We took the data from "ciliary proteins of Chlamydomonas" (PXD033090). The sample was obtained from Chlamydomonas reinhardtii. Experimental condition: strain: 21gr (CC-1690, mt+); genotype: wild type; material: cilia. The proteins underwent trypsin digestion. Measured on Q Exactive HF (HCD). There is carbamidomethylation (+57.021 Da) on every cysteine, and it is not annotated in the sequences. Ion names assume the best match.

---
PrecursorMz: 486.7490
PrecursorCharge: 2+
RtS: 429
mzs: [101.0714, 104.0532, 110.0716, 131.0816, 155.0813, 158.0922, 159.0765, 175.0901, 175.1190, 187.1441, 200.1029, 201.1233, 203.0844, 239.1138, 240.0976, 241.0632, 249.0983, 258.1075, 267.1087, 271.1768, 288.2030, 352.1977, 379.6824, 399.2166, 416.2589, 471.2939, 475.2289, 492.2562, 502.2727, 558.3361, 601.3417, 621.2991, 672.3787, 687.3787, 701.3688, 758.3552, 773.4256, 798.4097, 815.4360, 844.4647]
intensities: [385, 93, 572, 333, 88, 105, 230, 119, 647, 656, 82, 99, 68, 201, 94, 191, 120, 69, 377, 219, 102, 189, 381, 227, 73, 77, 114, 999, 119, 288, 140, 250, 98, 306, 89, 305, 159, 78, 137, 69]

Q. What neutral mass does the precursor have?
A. 971.483 Da, which is the difference m/z − 1.00728 multiplied by 2.

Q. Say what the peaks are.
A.
110.0716  imm. H
155.0813  internal-PG
158.0922  y1-NH3
175.1190  y1
187.1441  a2
239.1138  internal-HE-CO
249.0983  internal-HE-H2O
267.1087  internal-HE
352.1977  b3
379.6824  y6^2
475.2289  y4-NH3
492.2562  y4
621.2991  y5
758.3552  y6

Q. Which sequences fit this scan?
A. TIHEPGYR
Chance of being right: 98%